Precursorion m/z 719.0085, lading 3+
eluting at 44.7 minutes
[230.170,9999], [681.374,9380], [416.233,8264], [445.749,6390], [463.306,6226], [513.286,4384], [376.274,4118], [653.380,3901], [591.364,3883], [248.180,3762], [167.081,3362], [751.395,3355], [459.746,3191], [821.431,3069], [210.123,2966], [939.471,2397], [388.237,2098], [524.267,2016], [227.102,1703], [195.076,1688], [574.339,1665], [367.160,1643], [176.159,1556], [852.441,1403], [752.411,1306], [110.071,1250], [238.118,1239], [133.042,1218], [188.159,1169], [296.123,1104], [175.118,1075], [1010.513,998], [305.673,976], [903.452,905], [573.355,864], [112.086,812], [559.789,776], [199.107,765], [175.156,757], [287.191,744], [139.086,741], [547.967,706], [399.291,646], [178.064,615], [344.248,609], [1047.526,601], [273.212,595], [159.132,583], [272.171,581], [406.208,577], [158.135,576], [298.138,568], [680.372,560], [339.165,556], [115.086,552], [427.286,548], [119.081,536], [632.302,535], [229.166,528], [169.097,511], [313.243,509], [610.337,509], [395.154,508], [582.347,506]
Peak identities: 376.27 (y1 +K(+229.16)), 463.31 (y2 +S), 591.36 (y3 +Q), 751.40 (y4 +C(+57.02)), 852.44 (y5 +T), 939.47 (y6 +S), 1010.51 (y7 +A), 287.19 (b1 +(+229.16)-G), 416.23 (b2 +E), 513.29 (b3 +P), 610.34 (b4 +P), 681.37 (b5 +A), 752.41 (b6 +A), 573.36 (y3-H2O), 574.34 (y3-NH3), 821.43 (b7-H3PO4), 1047.53 (b9-H3PO4), 388.24 (a2), 582.35 (a4), 653.38 (a5), 169.10 (int(PA)), 199.11 (int(EP-CO)), 227.10 (int(EP)), 298.14 (int(PEA)), 133.04 (Imm-C(cam)), 230.17 (cleaved tag)
Match: (+229.16)-GEPPAAS(+79.97)PEASTC(+57.02)QSK(+229.16) 0.99
Modified residues: a TMT 6/10/11-plex tag on the N-terminus, phosphorylation on S7, carbamidomethylation on C13 and a TMT 6/10/11-plex tag on K16 | Chemical formula: C81[13C]8H146N21[15N]2O34PS | Monoisotopic mass: 2154.0070 Da | Matched intensity: 61% | Bond coverage: 13 of 15 | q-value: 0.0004 | Protein: Probable helicase senataxin (SETX, Q7Z333) | Taxon: Homo sapiens

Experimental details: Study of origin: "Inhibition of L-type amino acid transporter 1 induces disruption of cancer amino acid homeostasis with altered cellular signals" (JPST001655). The sample was taken from Homo sapiens. Recorded for this sample: material: biliary tract cancer cells; strain: KKU-055; time: 30 min; extract: Fe(III)-IMAC phosphopeptide enrichment. Proteins were subjected to digestion with trypsin. Mass spectrometer: Q Exactive.